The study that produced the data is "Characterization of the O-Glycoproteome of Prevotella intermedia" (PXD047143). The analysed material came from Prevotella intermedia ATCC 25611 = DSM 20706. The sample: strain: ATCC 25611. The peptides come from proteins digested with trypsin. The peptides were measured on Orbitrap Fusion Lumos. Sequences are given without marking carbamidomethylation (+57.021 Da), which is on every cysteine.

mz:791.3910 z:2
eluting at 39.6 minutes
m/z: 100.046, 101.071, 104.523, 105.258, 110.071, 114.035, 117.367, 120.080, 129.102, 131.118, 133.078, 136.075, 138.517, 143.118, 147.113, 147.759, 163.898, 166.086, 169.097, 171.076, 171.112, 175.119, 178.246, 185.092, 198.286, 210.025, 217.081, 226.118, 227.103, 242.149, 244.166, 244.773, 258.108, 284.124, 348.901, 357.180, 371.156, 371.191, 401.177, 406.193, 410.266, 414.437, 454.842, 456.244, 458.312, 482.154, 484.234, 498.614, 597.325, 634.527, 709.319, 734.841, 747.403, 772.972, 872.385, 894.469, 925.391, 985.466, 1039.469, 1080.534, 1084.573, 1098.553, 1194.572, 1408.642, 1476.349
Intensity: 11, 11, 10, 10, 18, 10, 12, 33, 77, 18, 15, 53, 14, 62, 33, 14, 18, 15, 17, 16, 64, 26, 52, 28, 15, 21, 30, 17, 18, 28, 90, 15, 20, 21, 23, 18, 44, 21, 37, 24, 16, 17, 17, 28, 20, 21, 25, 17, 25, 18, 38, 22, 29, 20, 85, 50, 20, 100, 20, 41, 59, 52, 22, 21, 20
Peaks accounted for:
175.119 → y1 +R
709.319 → y5
872.385 → y6 +Y
985.466 → y7 +I
1098.553 → y8 +I
185.092 → b2 +SP
371.156 → b4 +AD
484.234 → b5 +L
597.325 → b6 +I
1080.534 → y8-H2O
456.244 → a5
284.124 → internal-PAD
110.071 → Imm-H
136.075 → Imm-Y
Candidate: SPADLIIYEMHHR (very high)
Mods: none; Chemical formula: C70H108N20O20S; Theoretical neutral mass: 1580.7769 Da; Precursor mass error: -6.0 ppm; Explained intensity: 31%; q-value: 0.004; Residues the ladder does not order: S1-P2, A3-D4, E9-H12